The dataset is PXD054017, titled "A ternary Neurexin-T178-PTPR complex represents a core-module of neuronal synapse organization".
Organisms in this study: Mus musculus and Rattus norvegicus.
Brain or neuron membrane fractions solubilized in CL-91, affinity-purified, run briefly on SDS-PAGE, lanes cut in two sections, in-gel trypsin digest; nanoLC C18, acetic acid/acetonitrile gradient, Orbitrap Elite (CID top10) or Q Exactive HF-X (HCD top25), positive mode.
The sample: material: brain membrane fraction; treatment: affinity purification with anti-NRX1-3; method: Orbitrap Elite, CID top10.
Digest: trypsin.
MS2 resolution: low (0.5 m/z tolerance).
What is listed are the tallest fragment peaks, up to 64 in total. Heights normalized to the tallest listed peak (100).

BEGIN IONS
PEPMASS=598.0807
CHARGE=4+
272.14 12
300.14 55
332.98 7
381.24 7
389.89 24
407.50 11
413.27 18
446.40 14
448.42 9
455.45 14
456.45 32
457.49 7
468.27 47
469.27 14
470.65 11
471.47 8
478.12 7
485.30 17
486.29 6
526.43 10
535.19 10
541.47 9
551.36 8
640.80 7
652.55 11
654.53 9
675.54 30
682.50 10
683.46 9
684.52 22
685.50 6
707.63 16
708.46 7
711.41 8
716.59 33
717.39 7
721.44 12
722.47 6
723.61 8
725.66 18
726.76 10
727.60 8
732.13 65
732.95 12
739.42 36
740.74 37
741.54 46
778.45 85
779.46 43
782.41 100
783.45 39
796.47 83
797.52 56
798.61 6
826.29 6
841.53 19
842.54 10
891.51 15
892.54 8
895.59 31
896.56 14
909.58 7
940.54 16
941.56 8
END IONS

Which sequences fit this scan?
{"SGINLKDLVQDPSLLGGTISAYK": "confident, 99%"}

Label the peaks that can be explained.
y3+ (381.24) | y9++ (455.45) | y4+ (468.27) | y4+ 13C (469.27) | b5+ (485.30) | b5+ 13C (486.29) | b12++ (640.80) | y13-H2O++ (652.55) | b13-H2O++ (675.54) | y6+ (682.50) | b13++ (684.52) | y7-H2O+ (721.44) | y14++ (725.66) | y7+ (739.42) | b14++ (740.74) | y8+ (796.47) | b8+ (841.53) | b8+ 13C (842.54) | y9-H2O+ (891.51) | y9+ (909.58) | b9+ (940.54) | b9+ 13C (941.56)

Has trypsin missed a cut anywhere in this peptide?
1, on the C-terminal side of K6.

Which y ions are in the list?
y3, y4, y6, y7, y8, y9 and y14.

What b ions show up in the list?
b5, b8, b9, b12, b13 and b14.